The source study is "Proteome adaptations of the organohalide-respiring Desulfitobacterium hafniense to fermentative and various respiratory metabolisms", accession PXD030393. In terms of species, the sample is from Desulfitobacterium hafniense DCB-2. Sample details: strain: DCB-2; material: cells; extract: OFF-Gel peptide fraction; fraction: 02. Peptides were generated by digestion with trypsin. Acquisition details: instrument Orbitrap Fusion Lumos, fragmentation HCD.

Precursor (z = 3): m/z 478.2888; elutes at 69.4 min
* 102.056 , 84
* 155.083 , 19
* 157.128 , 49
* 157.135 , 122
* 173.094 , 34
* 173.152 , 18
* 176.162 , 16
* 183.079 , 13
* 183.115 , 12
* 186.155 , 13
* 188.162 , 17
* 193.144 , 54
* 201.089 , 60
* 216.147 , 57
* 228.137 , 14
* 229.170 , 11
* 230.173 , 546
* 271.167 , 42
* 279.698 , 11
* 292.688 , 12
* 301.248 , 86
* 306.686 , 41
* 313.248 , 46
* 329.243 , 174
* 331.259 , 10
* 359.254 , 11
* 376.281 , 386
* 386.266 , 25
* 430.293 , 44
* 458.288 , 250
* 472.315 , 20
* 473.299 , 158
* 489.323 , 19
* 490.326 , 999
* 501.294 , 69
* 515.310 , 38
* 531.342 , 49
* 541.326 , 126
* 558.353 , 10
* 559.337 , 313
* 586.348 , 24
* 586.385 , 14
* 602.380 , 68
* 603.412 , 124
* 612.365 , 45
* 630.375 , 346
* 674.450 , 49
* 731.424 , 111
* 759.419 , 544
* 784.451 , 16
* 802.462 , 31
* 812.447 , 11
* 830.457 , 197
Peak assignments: 490.326 [y2] | 230.173 [tag ion] | 759.419 [b5] | 376.281 [y1] | 630.375 [b4] | 559.337 [b3] | 458.288 [b2] | 830.457 [b6] | 329.243 [b1] | 473.299 [y2-NH3] | 541.326 [b3-H2O] | 603.412 [y3] | 731.424 [a5] | 301.248 [a1] | 102.056 [imm. E] | 602.380 [a4] | 201.089 [int AE] | 531.342 [a3] | 674.450 [y4] | 612.365 [b4-H2O] | 430.293 [a2] | 173.094 [int TA] | 802.462 [a6] | 472.315 [y2-H2O] | 155.083 [int TA-H2O] | 228.137 [int IN] | 586.385 [y3-NH3] | 183.079 [int AE-H2O] | 812.447 [b6-H2O] | 359.254 [y1-NH3]
Likeliest peptide: (tmt)-VETAEAINK(tmt)
Estimated probability: 0.99
Mass error: +7.4 ppm
Backbone bonds with an ion: 8 of 8
Taxon: Desulfitobacterium hafniense
Neutral mass: 1431.845 Da